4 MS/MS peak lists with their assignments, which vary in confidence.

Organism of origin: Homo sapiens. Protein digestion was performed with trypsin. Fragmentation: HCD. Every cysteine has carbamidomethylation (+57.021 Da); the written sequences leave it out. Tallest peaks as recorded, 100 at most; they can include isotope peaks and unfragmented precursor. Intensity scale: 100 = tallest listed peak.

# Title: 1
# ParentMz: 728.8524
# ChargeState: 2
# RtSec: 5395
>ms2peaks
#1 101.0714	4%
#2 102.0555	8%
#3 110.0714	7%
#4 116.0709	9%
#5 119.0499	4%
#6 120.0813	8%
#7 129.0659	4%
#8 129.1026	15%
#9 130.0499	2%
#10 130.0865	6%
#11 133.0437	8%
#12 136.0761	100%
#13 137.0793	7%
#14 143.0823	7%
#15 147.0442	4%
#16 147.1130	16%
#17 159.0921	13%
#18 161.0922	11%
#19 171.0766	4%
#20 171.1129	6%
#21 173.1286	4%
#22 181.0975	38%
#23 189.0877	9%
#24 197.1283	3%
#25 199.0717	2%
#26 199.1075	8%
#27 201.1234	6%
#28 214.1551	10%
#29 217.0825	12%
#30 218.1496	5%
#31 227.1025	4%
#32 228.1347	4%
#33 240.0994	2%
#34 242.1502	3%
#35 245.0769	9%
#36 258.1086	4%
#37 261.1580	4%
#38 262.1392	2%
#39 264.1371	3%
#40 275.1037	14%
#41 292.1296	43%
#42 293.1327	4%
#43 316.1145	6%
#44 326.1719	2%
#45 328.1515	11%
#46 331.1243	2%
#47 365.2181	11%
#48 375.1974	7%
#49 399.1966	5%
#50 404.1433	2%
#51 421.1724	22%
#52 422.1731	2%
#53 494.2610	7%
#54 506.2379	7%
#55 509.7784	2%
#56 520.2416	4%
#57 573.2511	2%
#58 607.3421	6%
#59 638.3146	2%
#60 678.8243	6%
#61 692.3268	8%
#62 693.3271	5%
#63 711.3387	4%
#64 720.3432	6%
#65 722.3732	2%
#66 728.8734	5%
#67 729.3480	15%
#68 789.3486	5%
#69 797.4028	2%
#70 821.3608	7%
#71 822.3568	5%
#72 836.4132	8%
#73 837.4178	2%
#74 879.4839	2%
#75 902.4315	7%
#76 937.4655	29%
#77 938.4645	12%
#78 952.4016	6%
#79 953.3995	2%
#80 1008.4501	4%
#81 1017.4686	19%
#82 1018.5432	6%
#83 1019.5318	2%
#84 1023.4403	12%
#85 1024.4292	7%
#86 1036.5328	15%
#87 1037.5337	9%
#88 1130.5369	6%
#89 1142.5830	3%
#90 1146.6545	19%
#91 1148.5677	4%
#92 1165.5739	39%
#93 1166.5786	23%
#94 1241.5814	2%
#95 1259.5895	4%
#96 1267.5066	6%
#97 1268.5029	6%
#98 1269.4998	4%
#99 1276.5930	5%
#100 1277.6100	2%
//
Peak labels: imm Q = 101.0714, imm E = 102.0555, imm F = 120.0813, y1-H2O = 129.1026, y1-NH3 = 130.0865, imm Y = 136.0761, imm Y iso1 = 137.0793, y1 = 147.1130, y2-NH3 = 201.1234, y2 = 218.1496, internal QE-H2O = 240.0994, internal QE = 258.1086, a2 = 264.1371, b2-NH3 = 275.1037, b2 = 292.1296, b2 iso1 = 293.1327, internal TNN[Deamidated] = 331.1243, y3 = 365.2181, b3-NH3 = 404.1433, b3 = 421.1724, b3 iso1 = 422.1731, y4 = 494.2610, b4 = 520.2416, y5 = 607.3421, y11-H2O(2+) = 638.3146, p-NH3(2+) = 720.3432, y6 = 722.3732, y7 = 836.4132, y7 iso1 = 837.4178, y8 = 937.4655, y8 iso1 = 938.4645, y9 = 1036.5328, y9 iso1 = 1037.5337, y10 = 1165.5739, y10 iso1 = 1166.5786
Proposed sequence: YQEVTNN[Deamidated]LEFAK
Probability: 95%
Also possible: YQEVTN[Deamidated]NLEFAK (5%)
Modifications: deamidation on N7
Elemental formula: C65H97N15O23
Intensity explained: 51%
Observed mass: 1455.690 Da

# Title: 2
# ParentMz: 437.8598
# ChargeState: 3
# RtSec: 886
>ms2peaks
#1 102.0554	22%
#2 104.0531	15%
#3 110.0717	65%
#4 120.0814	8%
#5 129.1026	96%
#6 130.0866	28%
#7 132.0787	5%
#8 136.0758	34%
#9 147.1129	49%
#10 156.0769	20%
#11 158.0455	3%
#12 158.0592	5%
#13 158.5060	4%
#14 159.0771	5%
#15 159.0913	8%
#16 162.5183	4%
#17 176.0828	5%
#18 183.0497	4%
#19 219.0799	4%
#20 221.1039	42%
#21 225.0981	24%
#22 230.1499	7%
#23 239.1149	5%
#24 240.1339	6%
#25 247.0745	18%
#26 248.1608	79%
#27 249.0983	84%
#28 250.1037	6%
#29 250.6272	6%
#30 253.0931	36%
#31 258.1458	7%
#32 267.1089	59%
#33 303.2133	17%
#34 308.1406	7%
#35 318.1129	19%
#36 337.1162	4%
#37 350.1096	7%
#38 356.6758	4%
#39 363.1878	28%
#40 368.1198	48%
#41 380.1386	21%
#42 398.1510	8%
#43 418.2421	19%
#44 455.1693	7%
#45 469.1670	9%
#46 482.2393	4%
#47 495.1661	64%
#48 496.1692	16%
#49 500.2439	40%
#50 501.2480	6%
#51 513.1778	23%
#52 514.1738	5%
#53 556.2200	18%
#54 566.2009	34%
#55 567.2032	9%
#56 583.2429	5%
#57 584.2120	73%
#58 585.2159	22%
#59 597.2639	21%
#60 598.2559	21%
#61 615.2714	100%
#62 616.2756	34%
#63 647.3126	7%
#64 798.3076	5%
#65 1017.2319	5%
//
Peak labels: a1 = 102.0554, imm M = 104.0531, imm H = 110.0717, y1-H2O = 129.1026, y1-NH3 = 130.0866, y1 = 147.1129, internal MD-CO = 219.0799, internal N[Deamidated]H-CO = 225.0981, y2-H2O = 230.1499, a2 = 239.1149, internal MD = 247.0745, y2 = 248.1608, b2-H2O = 249.0983, b2-H2O iso1 = 250.1037, y4(2+) = 250.6272, internal N[Deamidated]H = 253.0931, b2 = 267.1089, y5(2+) = 308.1406, internal MDA = 318.1129, y3 = 363.1878, internal N[Deamidated]HD = 368.1198, b3-H2O = 380.1386, b3 = 398.1510, internal HMDA = 455.1693, internal N[Deamidated]HDT = 469.1670, y4-H2O = 482.2393, b4-H2O = 495.1661, b4-H2O iso1 = 496.1692, y4 = 500.2439, y4 iso1 = 501.2480, b4 = 513.1778, a5 = 556.2200, b5-H2O = 566.2009, b5-H2O iso1 = 567.2032, b5 = 584.2120, b5 iso1 = 585.2159, y5-H2O = 597.2639, y5 = 615.2714, y5 iso1 = 616.2756
Proposed sequence: EHMDAIN[Deamidated]HDTK
Probability: 99%
Also possible: nothing close
Modifications: deamidation on N7
Elemental formula: C53H82N16O21S
Intensity explained: 82%
Observed mass: 1310.558 Da

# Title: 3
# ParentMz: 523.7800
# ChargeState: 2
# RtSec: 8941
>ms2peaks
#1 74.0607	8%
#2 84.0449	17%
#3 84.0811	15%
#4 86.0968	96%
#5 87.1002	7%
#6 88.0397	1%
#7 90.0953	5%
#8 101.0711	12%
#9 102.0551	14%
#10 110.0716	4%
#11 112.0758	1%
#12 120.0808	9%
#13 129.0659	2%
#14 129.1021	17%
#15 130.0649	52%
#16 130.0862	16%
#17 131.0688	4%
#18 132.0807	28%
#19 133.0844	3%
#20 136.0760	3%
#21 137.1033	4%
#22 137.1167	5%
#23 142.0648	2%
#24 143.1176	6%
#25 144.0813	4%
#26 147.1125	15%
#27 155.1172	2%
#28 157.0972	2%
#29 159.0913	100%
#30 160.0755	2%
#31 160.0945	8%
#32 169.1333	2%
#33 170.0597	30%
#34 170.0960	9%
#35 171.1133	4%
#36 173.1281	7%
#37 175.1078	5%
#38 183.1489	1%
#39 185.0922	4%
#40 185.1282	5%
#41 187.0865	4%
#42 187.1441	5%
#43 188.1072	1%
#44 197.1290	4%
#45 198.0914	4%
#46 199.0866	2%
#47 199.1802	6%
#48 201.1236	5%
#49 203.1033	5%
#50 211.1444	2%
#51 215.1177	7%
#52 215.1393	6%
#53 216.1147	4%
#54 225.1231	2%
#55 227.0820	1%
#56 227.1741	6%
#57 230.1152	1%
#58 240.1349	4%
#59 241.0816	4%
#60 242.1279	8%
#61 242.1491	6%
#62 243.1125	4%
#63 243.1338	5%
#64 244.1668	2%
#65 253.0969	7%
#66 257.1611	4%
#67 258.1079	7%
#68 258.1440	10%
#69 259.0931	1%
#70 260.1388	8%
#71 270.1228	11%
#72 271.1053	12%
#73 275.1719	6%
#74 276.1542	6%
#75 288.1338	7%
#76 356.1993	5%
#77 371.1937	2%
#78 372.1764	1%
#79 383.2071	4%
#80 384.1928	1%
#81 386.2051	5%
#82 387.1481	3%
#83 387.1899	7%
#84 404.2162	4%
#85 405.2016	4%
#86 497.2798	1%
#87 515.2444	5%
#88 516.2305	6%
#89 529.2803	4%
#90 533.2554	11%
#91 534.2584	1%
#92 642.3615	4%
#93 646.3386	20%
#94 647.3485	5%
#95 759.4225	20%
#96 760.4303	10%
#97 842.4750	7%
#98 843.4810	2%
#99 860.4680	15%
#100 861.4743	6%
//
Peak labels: imm T = 74.0607, imm E-H2O = 84.0449, imm K-NH3 = 84.0811, imm L/I = 86.0968, imm L/I iso1 = 87.1002, imm Q = 101.0711, imm E = 102.0551, y1-H2O = 129.1021, y1-NH3 = 130.0862, y1 = 147.1125, imm W = 159.0913, imm W iso1 = 160.0945, internal TL-CO = 187.1441, internal TL-H2O = 197.1290, internal LL-CO = 199.1802, internal TL = 215.1393, internal LL = 227.1741, internal QE-CO = 230.1152, internal EQ[Deamidated]-H2O = 241.0816, internal LQ = 242.1491, internal QE = 258.1079, y2-H2O = 258.1440, internal EQ[Deamidated] = 259.0931, a2 = 260.1388, b2-H2O = 270.1228, y2 = 276.1542, b2 = 288.1338, internal LQE = 371.1937, b3-H2O = 383.2071, internal QEQ[Deamidated] = 387.1481, y3-H2O = 387.1899, y3 = 405.2016, y4-H2O = 515.2444, y4-NH3 = 516.2305, y4 = 533.2554, y4 iso1 = 534.2584, b5 = 642.3615, y5 = 646.3386, y6 = 759.4225, y6 iso1 = 760.4303, y7 = 860.4680, y7 iso1 = 861.4743
Proposed sequence: WTLLQEQ[Deamidated]K
Probability: 65%
Also possible: WTLLQ[Deamidated]EQK (30%)
Observed mass: 1045.545 Da

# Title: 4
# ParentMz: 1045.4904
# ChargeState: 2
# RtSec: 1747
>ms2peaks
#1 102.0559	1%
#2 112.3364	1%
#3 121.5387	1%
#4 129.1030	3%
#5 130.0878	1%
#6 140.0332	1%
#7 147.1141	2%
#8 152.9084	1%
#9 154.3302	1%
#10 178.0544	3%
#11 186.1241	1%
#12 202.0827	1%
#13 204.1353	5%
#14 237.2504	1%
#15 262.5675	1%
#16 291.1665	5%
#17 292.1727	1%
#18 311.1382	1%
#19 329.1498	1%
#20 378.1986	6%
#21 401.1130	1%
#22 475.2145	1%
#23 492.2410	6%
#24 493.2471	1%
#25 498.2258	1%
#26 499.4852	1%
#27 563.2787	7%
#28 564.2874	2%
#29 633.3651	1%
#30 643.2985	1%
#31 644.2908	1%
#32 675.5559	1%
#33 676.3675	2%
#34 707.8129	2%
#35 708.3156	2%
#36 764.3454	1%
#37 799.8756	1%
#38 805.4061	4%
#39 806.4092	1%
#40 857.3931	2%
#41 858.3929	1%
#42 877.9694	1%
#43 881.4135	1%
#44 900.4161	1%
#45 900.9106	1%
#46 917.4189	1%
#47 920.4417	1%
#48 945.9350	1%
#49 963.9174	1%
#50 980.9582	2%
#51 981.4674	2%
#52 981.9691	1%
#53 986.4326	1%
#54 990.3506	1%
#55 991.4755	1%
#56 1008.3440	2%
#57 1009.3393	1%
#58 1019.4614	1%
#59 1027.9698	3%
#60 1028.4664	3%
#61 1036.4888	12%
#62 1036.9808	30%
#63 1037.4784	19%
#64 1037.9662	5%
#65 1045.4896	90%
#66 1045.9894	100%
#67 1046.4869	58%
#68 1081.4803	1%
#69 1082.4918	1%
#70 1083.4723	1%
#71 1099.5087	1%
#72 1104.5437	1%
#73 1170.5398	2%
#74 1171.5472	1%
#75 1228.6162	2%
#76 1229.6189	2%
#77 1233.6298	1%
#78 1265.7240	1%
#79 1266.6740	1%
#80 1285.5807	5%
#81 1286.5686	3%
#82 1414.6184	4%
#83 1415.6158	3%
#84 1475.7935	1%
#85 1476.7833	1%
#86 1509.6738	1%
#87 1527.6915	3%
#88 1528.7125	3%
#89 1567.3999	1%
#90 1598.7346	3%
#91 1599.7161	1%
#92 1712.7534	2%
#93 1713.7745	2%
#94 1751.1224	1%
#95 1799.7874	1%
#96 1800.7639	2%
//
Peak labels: a1 = 102.0559, y1-H2O = 129.1030, y1-NH3 = 130.0878, y1 = 147.1141, y2-H2O = 186.1241, internal NS = 202.0827, y2 = 204.1353, y3 = 291.1665, y3 iso1 = 292.1727, b3-H2O = 311.1382, b3 = 329.1498, y4 = 378.1986, y5-NH3 = 475.2145, y5 = 492.2410, y5 iso1 = 493.2471, y6 = 563.2787, y6 iso1 = 564.2874, b11(2+) = 643.2985, y7 = 676.3675, b12(2+) = 707.8129, b12(2+) iso1 = 708.3156, b13(2+) = 764.3454, b14(2+) = 799.8756, y8 = 805.4061, y8 iso1 = 806.4092, b7 = 857.3931, b7 iso1 = 858.3929, y16(2+) = 881.4135, b16(2+) = 900.4161, b16(2+) iso1 = 900.9106, y9 = 920.4417, b18-NH3(2+) = 963.9174, y18(2+) = 980.9582, y18(2+) iso1 = 981.4674, y18(2+) iso2 = 981.9691, b8 = 986.4326, y10 = 991.4755, p-H2O(2+) = 1036.4888, p-NH3(2+) = 1036.9808, p-NH3(2+) iso1 = 1037.4784, p(2+) = 1045.4896, p(2+) iso1 = 1045.9894, p(2+) iso2 = 1046.4869, b9-H2O = 1081.4803, b9-H2O iso1 = 1082.4918, b9 = 1099.5087, y11 = 1104.5437, b10 = 1170.5398, b10 iso1 = 1171.5472, b11 = 1285.5807, b12 = 1414.6184, b12 iso1 = 1415.6158, b13-H2O = 1509.6738, b13 = 1527.6915, b14 = 1598.7346, b15 = 1712.7534, b16 = 1799.7874
Proposed sequence: Q[Deamidated]AQQERDELADEIANSSGK
Probability: 80%
Also possible: QAQ[Deamidated]QERDELADEIANSSGK (15%)
Observed mass: 2088.966 Da